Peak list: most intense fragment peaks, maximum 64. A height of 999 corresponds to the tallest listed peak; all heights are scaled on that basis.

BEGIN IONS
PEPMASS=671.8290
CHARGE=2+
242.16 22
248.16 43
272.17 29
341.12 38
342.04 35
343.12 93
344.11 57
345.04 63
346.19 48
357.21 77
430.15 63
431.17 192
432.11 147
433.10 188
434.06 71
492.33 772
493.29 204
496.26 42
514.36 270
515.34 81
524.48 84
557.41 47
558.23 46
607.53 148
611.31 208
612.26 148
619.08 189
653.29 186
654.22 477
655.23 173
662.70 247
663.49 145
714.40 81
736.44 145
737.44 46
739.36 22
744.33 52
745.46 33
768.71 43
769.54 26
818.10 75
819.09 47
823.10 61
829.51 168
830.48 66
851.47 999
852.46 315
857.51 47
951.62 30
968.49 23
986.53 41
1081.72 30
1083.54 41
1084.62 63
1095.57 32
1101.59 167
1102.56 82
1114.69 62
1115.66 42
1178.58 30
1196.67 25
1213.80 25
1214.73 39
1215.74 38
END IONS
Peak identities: 242.16 = b(2); 248.16 = y(2); 357.21 = b(3); 492.33 = y(4); 493.29 = y(4) M+1; 607.53 = y(5); 662.70 = prec-18^2+; 736.44 = b(6); 737.44 = b(6) M+1; 744.33 = y(6); 745.46 = y(6) M+1; 851.47 = b(7); 852.46 = b(7) M+1; 857.51 = y(7); 968.49 = y(8)-18; 986.53 = y(8); 1083.54 = y(9)-18; 1084.62 = y(9)-17; 1095.57 = b(9); 1101.59 = y(9); 1102.56 = y(9) M+1; 1178.58 = b(10)-18; 1196.67 = b(10)
Candidate sequences:
1) IKDEIDDPFTK with a sodium ion in place of a proton (+21.982 Da) (unlocalised) (90%)
Taxon: Saccharomyces cerevisiae | Precursor neutral mass: 1341.643 Da

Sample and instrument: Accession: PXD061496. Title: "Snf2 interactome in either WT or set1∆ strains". The sample material stems from Saccharomyces cerevisiae. Recorded for this sample: material: Snf2-GFP affinity purification; extract: GFP nanobody pull-down, in-gel trypsin digest. The sample was digested using trypsin. Instrument: Orbitrap Fusion. The fragment scans are low resolution (about ±0.5 m/z).